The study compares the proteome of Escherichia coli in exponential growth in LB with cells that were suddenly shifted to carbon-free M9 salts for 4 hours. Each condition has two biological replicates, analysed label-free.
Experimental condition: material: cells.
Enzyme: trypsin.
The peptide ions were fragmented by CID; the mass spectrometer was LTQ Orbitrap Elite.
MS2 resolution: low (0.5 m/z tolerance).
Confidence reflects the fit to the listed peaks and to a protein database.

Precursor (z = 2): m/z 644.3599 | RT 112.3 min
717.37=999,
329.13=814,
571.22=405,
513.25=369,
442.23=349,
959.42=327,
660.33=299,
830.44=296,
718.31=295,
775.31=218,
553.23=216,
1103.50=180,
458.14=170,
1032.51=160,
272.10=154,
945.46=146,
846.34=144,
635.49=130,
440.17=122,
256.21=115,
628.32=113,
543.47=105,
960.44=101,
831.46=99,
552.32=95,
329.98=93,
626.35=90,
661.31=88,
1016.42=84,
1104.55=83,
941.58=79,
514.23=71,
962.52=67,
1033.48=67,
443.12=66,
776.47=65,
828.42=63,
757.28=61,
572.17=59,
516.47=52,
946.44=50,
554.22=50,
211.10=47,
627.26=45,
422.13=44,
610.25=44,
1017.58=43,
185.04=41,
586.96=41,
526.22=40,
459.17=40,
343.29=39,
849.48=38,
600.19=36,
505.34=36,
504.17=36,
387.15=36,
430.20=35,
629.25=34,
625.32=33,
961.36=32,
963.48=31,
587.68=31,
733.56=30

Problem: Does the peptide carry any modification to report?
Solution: No.

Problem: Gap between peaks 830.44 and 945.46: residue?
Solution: With a residue mass of 115.03, aspartate (D) matches the gap of 115.02.

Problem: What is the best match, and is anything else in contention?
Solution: LAASDLGFALGPR
Reliability: very high
Alternative assignments: none

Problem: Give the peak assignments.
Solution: 185.04 b2+ | 256.21 b3+ | 272.10 y2+ | 329.13 y3+ | 343.29 b4+ | 430.20 a5+ | 440.17 b5-H2O+ | 442.23 y4+ | 443.12 y4+ M+1 | 458.14 b5+ | 459.17 b5+ M+1 | 513.25 y5+ | 514.23 y5+ M+1 | 543.47 y11-H2O++ | 552.32 y11++ | 553.23 b6-H2O+ | 554.22 b6-H2O+ M+1 | 571.22 b6+ | 572.17 b6+ M+1 | 610.25 b7-H2O+ | 628.32 b7+ | 629.25 b7+ M+1 | 635.49 parent-H2O++ | 660.33 y6+ | 661.31 y6+ M+1 | 717.37 y7+ | 718.31 y7+ M+1 | 757.28 b8-H2O+ | 775.31 b8+ | 776.47 b8+ M+1 | 828.42 b9-H2O+ | 830.44 y8+ | 831.46 y8+ M+1 | 846.34 b9+ | 941.58 b10-H2O+ | 945.46 y9+ | 946.44 y9+ M+1 | 959.42 b10+ | 960.44 b10+ M+1 | 1016.42 b11+ | 1017.58 b11+ M+1 | 1032.51 y10+ | 1033.48 y10+ M+1 | 1103.50 y11+ | 1104.55 y11+ M+1

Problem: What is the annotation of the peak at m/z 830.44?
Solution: m/z 830.44, ion y8+, the last 8 residues (LGFALGPR), charge 1+.

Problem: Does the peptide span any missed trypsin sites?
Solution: Zero missed sites.

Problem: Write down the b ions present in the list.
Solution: b2, b3, b4, b5, b6, b7, b8, b9, b10 and b11.